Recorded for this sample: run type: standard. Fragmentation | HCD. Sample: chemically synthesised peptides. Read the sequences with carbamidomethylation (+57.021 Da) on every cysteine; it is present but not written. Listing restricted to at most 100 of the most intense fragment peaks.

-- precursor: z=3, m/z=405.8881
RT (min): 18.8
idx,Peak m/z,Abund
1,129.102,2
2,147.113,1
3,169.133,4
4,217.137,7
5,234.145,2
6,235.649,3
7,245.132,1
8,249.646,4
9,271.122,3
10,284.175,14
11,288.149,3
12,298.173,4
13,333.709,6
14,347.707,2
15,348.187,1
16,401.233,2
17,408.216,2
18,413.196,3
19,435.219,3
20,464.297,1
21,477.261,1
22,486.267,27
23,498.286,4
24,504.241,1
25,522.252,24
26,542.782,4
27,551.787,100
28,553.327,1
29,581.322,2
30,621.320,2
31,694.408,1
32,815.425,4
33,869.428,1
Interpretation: IMRPPVSSNSK
Conf.: almost certain
Mods: none
Share of listed intensity explained: 84%
Measured neutral mass: 1214.642 Da
Stretches of unproven order: none
Explained peaks:
- y1-H2O, 129.102
- y1, 147.113
- a2, 217.137
- y2, 234.145
- b2, 245.132
- b4 2+, 249.646
- int MR, 288.149
- b5 2+, 298.173
- b6 2+, 347.707
- y3, 348.187
- b3, 401.233
- y8 2+, 408.216
- y4, 435.219
- y9-H2O 2+, 477.261
- y9 2+, 486.267
- b4, 498.286
- y5-H2O, 504.241
- y5, 522.252
- y10-H2O 2+, 542.782
- y10 2+, 551.787
- y6, 621.320
- b6, 694.408
- y8, 815.425